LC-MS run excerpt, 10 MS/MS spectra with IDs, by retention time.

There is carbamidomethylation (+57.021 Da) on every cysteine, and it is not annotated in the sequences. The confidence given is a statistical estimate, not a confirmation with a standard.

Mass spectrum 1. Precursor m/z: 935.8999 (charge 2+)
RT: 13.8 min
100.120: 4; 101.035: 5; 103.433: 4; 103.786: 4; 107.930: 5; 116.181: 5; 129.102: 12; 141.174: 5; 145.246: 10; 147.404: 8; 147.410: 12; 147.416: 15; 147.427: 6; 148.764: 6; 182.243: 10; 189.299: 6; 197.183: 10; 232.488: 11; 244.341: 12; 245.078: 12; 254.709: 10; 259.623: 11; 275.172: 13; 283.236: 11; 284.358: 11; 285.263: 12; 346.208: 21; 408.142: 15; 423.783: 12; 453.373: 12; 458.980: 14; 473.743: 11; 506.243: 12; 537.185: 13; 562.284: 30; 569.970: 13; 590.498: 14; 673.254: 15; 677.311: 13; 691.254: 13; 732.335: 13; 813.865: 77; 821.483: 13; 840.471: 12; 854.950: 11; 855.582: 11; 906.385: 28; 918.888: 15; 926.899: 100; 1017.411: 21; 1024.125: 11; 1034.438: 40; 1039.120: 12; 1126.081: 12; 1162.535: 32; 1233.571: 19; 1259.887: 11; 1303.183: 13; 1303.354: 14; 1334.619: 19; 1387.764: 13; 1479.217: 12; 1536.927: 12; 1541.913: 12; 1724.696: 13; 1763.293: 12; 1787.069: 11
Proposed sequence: EDYETAKQNDDSEAGAK
Probability correct: 99%
Peak assignments: y(1)-H2O 129.102; b(2) 245.078; y(3) 275.172; y(4) 346.208; b(3) 408.142; b(4) 537.185; y(6) 562.284; y(7) 677.311; b(6)-H2O 691.254; y(14)²⁺ 732.335; y(15)²⁺ 813.865; y(9) 906.385; precursor-H2O²⁺ 926.899; y(10)-NH3 1017.411; y(10) 1034.438; y(11) 1162.535; y(12) 1233.571; y(13) 1334.619; b(16) 1724.696

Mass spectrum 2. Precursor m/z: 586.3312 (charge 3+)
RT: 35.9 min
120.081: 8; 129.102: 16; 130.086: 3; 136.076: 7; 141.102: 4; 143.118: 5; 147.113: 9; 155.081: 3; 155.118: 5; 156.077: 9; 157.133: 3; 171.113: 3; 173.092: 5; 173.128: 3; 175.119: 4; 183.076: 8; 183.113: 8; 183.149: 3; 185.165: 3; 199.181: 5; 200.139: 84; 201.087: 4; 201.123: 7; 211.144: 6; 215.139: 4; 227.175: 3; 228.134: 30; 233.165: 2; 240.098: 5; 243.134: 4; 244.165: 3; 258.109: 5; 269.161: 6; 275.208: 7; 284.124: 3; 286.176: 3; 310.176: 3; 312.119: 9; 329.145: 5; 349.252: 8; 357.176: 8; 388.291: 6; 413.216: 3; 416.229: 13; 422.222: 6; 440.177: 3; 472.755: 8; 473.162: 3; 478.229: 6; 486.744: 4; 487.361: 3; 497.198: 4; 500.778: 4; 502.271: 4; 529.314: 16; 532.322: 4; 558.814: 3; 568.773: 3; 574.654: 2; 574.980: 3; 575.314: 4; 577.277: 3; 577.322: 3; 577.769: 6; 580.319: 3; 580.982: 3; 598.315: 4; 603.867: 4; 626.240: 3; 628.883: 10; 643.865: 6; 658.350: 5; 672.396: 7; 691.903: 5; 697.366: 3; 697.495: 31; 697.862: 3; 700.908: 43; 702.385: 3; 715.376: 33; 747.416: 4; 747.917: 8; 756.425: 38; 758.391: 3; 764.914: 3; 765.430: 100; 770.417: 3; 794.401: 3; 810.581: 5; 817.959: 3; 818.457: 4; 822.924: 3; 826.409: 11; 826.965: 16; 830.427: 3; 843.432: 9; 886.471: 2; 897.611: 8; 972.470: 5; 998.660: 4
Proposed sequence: NIEGSSGNTSLPLVLKK
Probability correct: 99%
Peak assignments: y(1)-H2O 129.102; y(1)-NH3 130.086; y(1) 147.113; internal-SL-CO 173.128; internal-SL-H2O 183.113; internal-LP-CO 183.149; a(2) 200.139; internal-SL 201.123; internal-LP 211.144; internal-IE-CO 215.139; b(2) 228.134; internal-IE 243.134; y(2) 275.208; y(6)²⁺ 349.252; b(3) 357.176; y(3) 388.291; y(4) 487.361; y(12)²⁺ 628.883; y(13)²⁺ 672.396; y(14)-H2O²⁺ 691.903; y(6) 697.495; y(14)²⁺ 700.908; y(15)-H2O²⁺ 756.425; y(15)²⁺ 765.430; y(7) 810.581; y(8) 897.611; y(9) 998.660

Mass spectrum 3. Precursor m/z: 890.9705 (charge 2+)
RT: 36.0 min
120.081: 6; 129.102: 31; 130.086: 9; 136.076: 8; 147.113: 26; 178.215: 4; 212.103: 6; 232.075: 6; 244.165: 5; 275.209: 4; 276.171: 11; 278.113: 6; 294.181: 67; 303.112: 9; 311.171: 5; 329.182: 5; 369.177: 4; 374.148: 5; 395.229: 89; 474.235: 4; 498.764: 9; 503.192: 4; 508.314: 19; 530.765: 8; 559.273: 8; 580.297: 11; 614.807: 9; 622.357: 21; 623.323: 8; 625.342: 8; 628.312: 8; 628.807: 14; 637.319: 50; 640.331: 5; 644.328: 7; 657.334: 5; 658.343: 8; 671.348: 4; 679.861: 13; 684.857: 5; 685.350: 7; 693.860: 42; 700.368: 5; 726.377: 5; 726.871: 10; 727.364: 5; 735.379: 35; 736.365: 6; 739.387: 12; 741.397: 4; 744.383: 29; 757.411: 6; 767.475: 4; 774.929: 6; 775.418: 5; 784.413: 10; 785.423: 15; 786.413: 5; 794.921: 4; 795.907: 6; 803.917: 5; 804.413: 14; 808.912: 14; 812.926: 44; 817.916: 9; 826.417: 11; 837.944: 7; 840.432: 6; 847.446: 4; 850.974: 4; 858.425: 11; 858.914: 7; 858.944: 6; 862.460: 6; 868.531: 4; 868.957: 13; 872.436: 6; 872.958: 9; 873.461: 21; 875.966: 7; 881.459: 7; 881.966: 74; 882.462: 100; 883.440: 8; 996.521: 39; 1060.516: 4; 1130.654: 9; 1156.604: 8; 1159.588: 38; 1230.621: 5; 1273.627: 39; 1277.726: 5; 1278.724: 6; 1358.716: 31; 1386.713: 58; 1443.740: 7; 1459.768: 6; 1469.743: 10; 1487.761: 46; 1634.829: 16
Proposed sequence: GVGPASRNSGLYNITFK
Probability correct: 99%
Peak assignments: immonium F 120.081; a(2) 129.102; y(1)-NH3 130.086; immonium Y 136.076; y(1) 147.113; y(2)-H2O 276.171; internal-YN 278.113; y(2) 294.181; b(4) 311.171; internal-NIT 329.182; y(3) 395.229; b(11)²⁺ 498.764; y(4) 508.314; b(12)²⁺ 580.297; y(5) 622.357; b(7) 625.342; b(13)-H2O²⁺ 628.312; b(13)-NH3²⁺ 628.807; b(13)²⁺ 637.319; b(14)-H2O²⁺ 684.857; b(14)-NH3²⁺ 685.350; b(14)²⁺ 693.860; y(12)²⁺ 700.368; b(15)-H2O²⁺ 735.379; b(8) 739.387; b(15)²⁺ 744.383; y(14)²⁺ 784.413; y(6) 785.423; y(15)-H2O²⁺ 803.917; y(15)-NH3²⁺ 804.413; b(16)-H2O²⁺ 808.912; y(15)²⁺ 812.926; b(16)²⁺ 817.916; b(9) 826.417; y(16)²⁺ 862.460; precursor-H2O²⁺ 881.966; precursor-NH3²⁺ 882.462; b(10) 883.440; b(11) 996.521; y(10) 1156.604; b(12) 1159.588; b(13) 1273.627; a(14) 1358.716; b(14) 1386.713; a(15) 1459.768; b(15)-H2O 1469.743; b(15) 1487.761; b(16) 1634.829

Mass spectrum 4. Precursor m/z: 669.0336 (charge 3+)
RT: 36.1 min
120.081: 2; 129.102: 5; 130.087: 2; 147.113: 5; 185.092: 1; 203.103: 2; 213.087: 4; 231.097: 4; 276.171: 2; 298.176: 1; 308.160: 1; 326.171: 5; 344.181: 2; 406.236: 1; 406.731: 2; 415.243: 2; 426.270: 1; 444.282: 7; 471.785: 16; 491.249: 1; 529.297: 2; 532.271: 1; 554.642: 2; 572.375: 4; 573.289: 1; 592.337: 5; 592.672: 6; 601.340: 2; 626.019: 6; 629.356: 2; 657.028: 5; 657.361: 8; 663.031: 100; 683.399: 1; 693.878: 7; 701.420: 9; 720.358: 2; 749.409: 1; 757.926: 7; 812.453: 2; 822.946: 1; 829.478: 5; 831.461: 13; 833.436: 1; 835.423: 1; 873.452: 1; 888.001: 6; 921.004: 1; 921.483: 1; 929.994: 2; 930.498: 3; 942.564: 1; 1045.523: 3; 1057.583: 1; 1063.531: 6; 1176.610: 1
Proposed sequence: ETIFKESLDLQEKPSIK
Probability correct: 99%
Peak assignments: immonium F 120.081; y(1)-H2O 129.102; y(1)-NH3 130.087; y(1) 147.113; internal-PS 185.092; a(2) 203.103; b(2)-H2O 213.087; b(2) 231.097; internal-FK 276.171; internal-PSI 298.176; b(3)-H2O 326.171; b(3) 344.181; y(7)-H2O²⁺ 406.236; y(7)-NH3²⁺ 406.731; y(7)²⁺ 415.243; y(4)-H2O 426.270; y(4) 444.282; y(8)²⁺ 471.785; b(4) 491.249; y(9)²⁺ 529.297; b(9)²⁺ 532.271; y(14)³⁺ 554.642; y(5) 572.375; y(15)³⁺ 592.337; y(15)³⁺ isotope 592.672; b(5)-H2O 601.340; y(16)³⁺ 626.019; y(11)²⁺ 629.356; precursor-H2O³⁺ 663.031; y(12)²⁺ 693.878; y(6) 701.420; y(13)-NH3²⁺ 749.409; y(13)²⁺ 757.926; y(7)-NH3 812.453; y(14)-NH3²⁺ 822.946; y(7) 829.478; y(14)²⁺ 831.461; b(7) 835.423; b(15)²⁺ 873.452; y(15)²⁺ 888.001; b(16)-NH3²⁺ 921.483; b(16)²⁺ 929.994; b(8)-H2O 930.498; y(8) 942.564; b(9)-H2O 1045.523; y(9) 1057.583; b(9) 1063.531; b(10) 1176.610

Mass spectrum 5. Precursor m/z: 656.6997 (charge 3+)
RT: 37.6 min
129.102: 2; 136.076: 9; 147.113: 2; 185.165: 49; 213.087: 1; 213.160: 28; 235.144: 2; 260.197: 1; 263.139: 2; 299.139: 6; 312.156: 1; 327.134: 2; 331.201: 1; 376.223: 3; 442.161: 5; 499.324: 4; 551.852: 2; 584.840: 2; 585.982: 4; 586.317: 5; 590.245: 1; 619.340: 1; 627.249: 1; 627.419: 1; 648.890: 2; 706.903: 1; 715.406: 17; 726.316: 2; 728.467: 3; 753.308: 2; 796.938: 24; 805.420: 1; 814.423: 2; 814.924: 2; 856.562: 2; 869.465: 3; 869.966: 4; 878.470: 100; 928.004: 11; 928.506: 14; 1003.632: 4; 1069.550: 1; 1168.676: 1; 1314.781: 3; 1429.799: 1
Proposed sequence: IVYYDPDVFKTKPAALK
Probability correct: 99%
Peak assignments: y(1)-H2O 129.102; immonium Y 136.076; y(1) 147.113; a(2) 185.165; internal-DP 213.087; b(2) 213.160; internal-VY-CO 235.144; y(2) 260.197; internal-VY 263.139; internal-YY-CO 299.139; internal-PDV 312.156; internal-YY 327.134; b(3) 376.223; internal-YYD 442.161; y(5) 499.324; y(10)²⁺ 551.852; y(15)³⁺ 585.982; y(15)³⁺ isotope 586.317; y(6) 627.419; y(12)-H2O²⁺ 648.890; y(13)²⁺ 715.406; y(7) 728.467; y(14)²⁺ 796.938; y(8) 856.562; y(15)-H2O²⁺ 869.465; y(15)-H2O²⁺ isotope 869.966; y(15)²⁺ 878.470; y(16)²⁺ 928.004; y(16)²⁺ isotope 928.506; y(9) 1003.632; y(12) 1314.781; y(13) 1429.799

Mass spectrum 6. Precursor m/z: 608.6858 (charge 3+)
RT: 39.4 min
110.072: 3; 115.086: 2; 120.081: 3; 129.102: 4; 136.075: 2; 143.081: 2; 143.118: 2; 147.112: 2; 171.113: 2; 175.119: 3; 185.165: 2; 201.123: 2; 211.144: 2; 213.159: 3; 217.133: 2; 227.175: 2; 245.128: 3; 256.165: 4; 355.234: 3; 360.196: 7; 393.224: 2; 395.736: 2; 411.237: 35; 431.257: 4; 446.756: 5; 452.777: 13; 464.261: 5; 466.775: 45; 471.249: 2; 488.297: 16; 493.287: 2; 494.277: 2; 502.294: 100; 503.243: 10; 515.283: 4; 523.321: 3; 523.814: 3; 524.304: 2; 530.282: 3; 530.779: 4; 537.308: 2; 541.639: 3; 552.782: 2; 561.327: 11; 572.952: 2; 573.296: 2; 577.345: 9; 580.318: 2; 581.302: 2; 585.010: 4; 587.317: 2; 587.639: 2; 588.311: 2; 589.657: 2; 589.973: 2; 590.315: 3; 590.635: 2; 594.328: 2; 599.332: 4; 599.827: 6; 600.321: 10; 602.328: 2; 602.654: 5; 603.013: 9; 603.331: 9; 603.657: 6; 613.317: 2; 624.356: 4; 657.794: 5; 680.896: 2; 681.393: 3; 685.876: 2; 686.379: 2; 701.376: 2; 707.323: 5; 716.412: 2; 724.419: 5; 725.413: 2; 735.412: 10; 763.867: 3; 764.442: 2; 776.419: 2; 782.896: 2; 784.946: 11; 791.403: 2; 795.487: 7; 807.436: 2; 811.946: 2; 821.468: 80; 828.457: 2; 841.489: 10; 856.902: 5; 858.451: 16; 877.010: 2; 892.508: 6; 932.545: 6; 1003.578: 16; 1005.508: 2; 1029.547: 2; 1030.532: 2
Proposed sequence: AALVVRGQHAPFLAAFR
Probability correct: 99%
Peak assignments: immonium H 110.072; a(2) 115.086; immonium F 120.081; b(2) 143.081; y(1) 175.119; internal-LV-CO 185.165; internal-LV 213.159; internal-PF-CO 217.133; internal-PF 245.128; b(3) 256.165; b(4) 355.234; y(3) 393.224; y(7)²⁺ 411.237; y(8)²⁺ 446.756; y(4) 464.261; b(9)²⁺ 466.775; b(10)-H2O²⁺ 493.287; b(10)²⁺ 502.294; y(9)²⁺ 515.283; y(15)³⁺ 561.327; y(5) 577.345; precursor-NH3³⁺ 603.013; b(12)²⁺ 624.356; b(13)²⁺ 680.896; b(13)²⁺ isotope 681.393; y(12)²⁺ 685.876; y(12)²⁺ isotope 686.379; b(14)²⁺ 716.412; y(6) 724.419; y(13)²⁺ 735.412; y(14)-NH3²⁺ 776.419; y(14)²⁺ 784.946; b(8) 795.487; y(7) 821.468; y(15)²⁺ 841.489; y(16)²⁺ 877.010; y(8) 892.508; b(9) 932.545; b(10) 1003.578

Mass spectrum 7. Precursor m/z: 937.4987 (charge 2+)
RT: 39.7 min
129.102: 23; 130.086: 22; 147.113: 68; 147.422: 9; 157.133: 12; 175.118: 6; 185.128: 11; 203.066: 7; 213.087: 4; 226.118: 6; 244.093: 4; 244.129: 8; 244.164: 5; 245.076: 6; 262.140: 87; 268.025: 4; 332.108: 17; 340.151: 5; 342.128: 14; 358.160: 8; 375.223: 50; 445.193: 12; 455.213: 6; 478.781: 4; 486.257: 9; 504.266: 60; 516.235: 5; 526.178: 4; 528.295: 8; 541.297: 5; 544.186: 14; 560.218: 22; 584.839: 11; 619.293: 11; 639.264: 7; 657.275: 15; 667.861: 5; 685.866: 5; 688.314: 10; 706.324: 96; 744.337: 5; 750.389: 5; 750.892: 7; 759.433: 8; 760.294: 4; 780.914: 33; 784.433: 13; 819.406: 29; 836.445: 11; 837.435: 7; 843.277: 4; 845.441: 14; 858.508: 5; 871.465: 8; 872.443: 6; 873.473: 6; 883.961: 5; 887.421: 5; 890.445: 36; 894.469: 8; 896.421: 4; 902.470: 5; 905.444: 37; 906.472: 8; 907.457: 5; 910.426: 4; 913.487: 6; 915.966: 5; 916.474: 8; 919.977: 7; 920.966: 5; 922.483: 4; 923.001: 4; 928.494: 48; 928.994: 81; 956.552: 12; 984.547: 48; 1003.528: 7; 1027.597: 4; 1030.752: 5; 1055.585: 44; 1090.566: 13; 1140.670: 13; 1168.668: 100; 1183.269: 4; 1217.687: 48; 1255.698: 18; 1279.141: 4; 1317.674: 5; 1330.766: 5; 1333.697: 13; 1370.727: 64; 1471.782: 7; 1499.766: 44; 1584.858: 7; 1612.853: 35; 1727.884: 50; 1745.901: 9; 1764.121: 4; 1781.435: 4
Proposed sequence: ALENLSRSIAISDELDK
Probability correct: 99%
Peak assignments: y(1)-H2O 129.102; y(1)-NH3 130.086; y(1) 147.113; a(2) 157.133; b(2) 185.128; internal-EN 244.093; y(2)-H2O 244.129; internal-DE 245.076; y(2) 262.140; internal-SDE 332.108; internal-DEL-H2O 340.151; internal-DEL 358.160; y(3) 375.223; internal-ISDE 445.193; y(4)-H2O 486.257; y(4) 504.266; b(10)²⁺ 528.295; b(5) 541.297; b(11)²⁺ 584.839; y(5) 619.293; b(13)²⁺ 685.866; y(6)-H2O 688.314; y(6) 706.324; b(14)²⁺ 750.389; b(14)²⁺ isotope 750.892; y(14)²⁺ 780.914; b(7) 784.433; y(7) 819.406; y(15)²⁺ 845.441; b(8) 871.465; y(8)-H2O 872.443; y(8) 890.445; precursor-H2O²⁺ 928.494; precursor-H2O²⁺ isotope 928.994; a(9) 956.552; b(9) 984.547; y(9) 1003.528; b(10) 1055.585; y(10) 1090.566; a(11) 1140.670; b(11) 1168.668; b(12) 1255.698; y(12) 1333.697; b(13) 1370.727; a(14) 1471.782; b(14) 1499.766; a(15) 1584.858; b(15) 1612.853; b(16) 1727.884
Looks chimeric with: DSPDELPVYVGINEAKK/2 at m/z 937.48, with b(2) 203.066; b(5) 544.186; b(6) 657.275; y(7) 759.433; y(8) 858.508; y(11) 1217.687; y(12) 1330.766

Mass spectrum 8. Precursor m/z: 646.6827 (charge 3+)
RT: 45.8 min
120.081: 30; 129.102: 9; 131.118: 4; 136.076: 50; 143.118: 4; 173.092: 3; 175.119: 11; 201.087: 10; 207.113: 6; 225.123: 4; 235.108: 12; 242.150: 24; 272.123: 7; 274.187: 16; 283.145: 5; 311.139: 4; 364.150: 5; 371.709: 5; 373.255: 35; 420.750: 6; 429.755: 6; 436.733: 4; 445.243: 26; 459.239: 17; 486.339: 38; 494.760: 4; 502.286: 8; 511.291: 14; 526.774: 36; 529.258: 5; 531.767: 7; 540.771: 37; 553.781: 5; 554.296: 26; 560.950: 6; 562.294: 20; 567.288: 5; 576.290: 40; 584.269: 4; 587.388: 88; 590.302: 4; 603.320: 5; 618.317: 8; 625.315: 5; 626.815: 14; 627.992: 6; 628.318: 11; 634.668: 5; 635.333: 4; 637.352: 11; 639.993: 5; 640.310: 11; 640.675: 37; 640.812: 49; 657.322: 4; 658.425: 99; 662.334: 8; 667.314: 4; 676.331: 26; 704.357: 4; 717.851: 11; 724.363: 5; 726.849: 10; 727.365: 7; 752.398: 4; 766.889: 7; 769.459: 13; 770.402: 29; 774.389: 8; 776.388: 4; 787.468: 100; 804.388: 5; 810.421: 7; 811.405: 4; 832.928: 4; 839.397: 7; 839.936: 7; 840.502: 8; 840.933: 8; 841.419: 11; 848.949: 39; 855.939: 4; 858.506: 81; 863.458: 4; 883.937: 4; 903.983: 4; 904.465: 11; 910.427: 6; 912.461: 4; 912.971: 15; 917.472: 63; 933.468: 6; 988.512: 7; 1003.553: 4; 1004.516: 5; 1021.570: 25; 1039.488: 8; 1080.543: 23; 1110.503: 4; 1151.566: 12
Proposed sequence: IQDKDGLFYAEATLVVR
Probability correct: 99%
Peak assignments: immonium F 120.081; immonium Y 136.076; internal-AT 173.092; y(1) 175.119; internal-AE 201.087; internal-YA-CO 207.113; b(2)-NH3 225.123; internal-YA 235.108; b(2) 242.150; internal-AEA 272.123; y(2) 274.187; internal-FY-CO 283.145; internal-FY 311.139; internal-YAE 364.150; y(3) 373.255; y(8)-H2O²⁺ 420.750; y(8)²⁺ 429.755; b(8)²⁺ 459.239; y(4) 486.339; y(9)-H2O²⁺ 502.286; y(9)²⁺ 511.291; b(9)-H2O²⁺ 531.767; b(9)²⁺ 540.771; b(10)-H2O²⁺ 567.288; b(10)²⁺ 576.290; y(5) 587.388; precursor-H2O³⁺ 640.675; b(11)²⁺ 640.812; b(6) 657.322; y(6) 658.425; b(12)²⁺ 676.331; b(13)-H2O²⁺ 717.851; b(13)²⁺ 726.849; b(7)-H2O 752.398; y(7)-H2O 769.459; b(7) 770.402; b(14)-H2O²⁺ 774.389; y(7) 787.468; b(15)²⁺ 832.928; y(15)-H2O²⁺ 839.936; y(8)-H2O 840.502; y(15)²⁺ 848.949; y(8) 858.506; y(16)-NH3²⁺ 904.465; y(16)²⁺ 912.971; b(8) 917.472; y(9)-H2O 1003.553; y(9) 1021.570; b(9) 1080.543; b(10) 1151.566

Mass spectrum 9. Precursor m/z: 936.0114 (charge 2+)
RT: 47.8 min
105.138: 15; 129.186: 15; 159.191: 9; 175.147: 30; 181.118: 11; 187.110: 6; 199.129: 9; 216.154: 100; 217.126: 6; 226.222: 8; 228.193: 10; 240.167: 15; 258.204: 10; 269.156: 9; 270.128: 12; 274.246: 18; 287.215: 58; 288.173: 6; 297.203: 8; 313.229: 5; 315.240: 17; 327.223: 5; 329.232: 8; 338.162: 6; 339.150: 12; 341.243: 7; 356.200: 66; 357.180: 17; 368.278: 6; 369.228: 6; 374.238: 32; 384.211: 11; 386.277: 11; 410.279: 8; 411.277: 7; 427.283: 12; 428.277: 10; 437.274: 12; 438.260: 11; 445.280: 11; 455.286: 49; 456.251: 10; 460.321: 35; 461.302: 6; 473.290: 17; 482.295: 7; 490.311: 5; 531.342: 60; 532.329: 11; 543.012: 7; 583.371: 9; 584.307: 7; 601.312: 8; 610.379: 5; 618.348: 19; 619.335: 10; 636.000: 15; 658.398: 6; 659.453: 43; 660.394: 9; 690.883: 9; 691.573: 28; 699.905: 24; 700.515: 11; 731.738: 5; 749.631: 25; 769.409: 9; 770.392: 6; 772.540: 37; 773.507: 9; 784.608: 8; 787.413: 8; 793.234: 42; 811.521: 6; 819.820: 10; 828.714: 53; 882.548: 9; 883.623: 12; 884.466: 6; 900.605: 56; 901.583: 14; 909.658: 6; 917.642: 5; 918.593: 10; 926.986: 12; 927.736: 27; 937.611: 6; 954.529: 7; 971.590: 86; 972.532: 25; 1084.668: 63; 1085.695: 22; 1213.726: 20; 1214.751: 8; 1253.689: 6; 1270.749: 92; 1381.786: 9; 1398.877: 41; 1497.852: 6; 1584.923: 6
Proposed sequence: SQASVQGELAQLKAWVR
Probability correct: 90%
Peak assignments: b(6) 601.312; y(12)-H2O²⁺ 690.883; y(12)²⁺ 699.905; y(8) 971.590; y(9) 1084.668; y(10) 1213.726; y(11)-NH3 1253.689; y(11) 1270.749; y(12)-NH3 1381.786; y(13) 1497.852; y(14) 1584.923

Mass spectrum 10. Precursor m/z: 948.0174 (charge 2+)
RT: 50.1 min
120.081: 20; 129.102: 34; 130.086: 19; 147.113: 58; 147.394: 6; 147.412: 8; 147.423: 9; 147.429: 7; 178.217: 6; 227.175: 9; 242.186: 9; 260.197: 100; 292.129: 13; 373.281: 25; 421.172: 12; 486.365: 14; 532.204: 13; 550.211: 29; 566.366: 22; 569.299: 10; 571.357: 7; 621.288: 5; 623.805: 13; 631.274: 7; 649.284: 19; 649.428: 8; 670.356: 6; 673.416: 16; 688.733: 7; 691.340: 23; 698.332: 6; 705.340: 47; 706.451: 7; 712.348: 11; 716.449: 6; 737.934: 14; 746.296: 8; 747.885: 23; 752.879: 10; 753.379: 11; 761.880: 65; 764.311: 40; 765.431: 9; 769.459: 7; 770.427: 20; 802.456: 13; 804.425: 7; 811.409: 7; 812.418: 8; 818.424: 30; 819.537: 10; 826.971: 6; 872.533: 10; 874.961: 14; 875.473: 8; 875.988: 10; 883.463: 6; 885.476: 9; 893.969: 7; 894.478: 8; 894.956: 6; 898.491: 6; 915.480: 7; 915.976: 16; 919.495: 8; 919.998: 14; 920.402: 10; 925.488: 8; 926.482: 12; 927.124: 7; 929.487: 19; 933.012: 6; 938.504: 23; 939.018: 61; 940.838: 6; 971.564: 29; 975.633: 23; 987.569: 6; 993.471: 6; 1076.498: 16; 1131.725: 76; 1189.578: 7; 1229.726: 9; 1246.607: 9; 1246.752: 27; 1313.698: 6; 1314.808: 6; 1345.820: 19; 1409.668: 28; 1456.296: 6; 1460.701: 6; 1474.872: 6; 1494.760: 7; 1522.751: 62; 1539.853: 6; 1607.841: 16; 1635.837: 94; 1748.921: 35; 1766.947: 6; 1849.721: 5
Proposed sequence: SGFEEVDGVRLGYLIIK
Probability correct: 99%
Peak assignments: immonium F 120.081; y(1)-H2O 129.102; y(1)-NH3 130.086; y(1) 147.113; internal-LI 227.175; y(2)-H2O 242.186; y(2) 260.197; b(3) 292.129; y(3) 373.281; b(4) 421.172; y(4) 486.365; b(5)-H2O 532.204; b(5) 550.211; y(10)²⁺ 566.366; a(6) 621.288; b(12)²⁺ 623.805; b(6)-H2O 631.274; b(6) 649.284; y(5) 649.428; y(12)²⁺ 673.416; b(13)²⁺ 705.340; y(6) 706.451; y(13)²⁺ 737.934; b(7)-H2O 746.296; b(14)-H2O²⁺ 752.879; b(14)-H2O²⁺ isotope 753.379; b(14)²⁺ 761.880; b(7) 764.311; y(14)²⁺ 802.456; b(15)²⁺ 818.424; y(7) 819.537; b(16)²⁺ 874.961; y(15)²⁺ 875.988; b(9) 920.402; precursor-H2O²⁺ 939.018; y(8) 975.633; b(10) 1076.498; y(10) 1131.725; b(11) 1189.578; y(11)-NH3 1229.726; b(12) 1246.607; y(11) 1246.752; y(12) 1345.820; b(13) 1409.668; y(13) 1474.872; a(14) 1494.760; b(14) 1522.751; a(15) 1607.841; b(15) 1635.837; b(16) 1748.921

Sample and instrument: Experimental condition: run type: standard. For these spectra the fragmentation method was HCD. The sample consists of synthetic peptides.